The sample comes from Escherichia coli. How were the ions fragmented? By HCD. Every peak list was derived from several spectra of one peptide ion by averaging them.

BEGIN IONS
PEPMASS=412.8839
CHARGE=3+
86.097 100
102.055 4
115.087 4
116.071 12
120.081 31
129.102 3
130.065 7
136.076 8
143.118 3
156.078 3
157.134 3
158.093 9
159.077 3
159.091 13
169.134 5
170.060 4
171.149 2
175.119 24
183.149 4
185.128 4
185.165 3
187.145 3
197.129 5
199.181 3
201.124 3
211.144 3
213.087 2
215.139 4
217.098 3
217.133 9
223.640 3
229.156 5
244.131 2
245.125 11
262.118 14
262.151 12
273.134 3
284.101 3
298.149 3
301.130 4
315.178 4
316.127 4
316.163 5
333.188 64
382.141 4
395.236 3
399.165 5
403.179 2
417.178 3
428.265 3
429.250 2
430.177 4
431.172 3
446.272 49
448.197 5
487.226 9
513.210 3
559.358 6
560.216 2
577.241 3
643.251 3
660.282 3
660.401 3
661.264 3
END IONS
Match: FNWETLIASR
Estimated confidence: 99%
Other candidates: nothing close
Mods: none
Formula: C57H85N15O16
Calculated monoisotopic mass: 1235.6299 Da
Intensity explained: 78%
Cleavages seen: 8 of 9
Interpreted peaks: 86.10 -> immonium L/I | 102.06 -> immonium E | 120.08 -> immonium F | 157.13 -> int(IA-28) | 158.09 -> y1-17 | 159.08 -> int(AS) | 159.09 -> immonium W | 175.12 -> y1 | 185.13 -> int(IA) | 187.15 -> int(TL-28) | 197.13 -> int(TL-18) | 215.14 -> int(TL) | 223.64 -> y4^2 | 245.13 -> y2-17 | 262.12 -> b2 | 262.15 -> y2 | 273.13 -> int(NW-28) | 301.13 -> int(NW) | 315.18 -> y3-18 | 316.13 -> int(WE) | 316.16 -> y3-17 | 333.19 -> y3 | 399.17 -> int(WET-18) | 417.18 -> int(WET) | 428.27 -> y4-18 | 429.25 -> y4-17 | 430.18 -> int(NWE) | 431.17 -> b3-17 | 446.27 -> y4 | 448.20 -> b3 | 559.36 -> y5 | 560.22 -> b4-17 | 577.24 -> b4 | 660.28 -> b5-18 | 660.40 -> y6 | 661.26 -> b5-17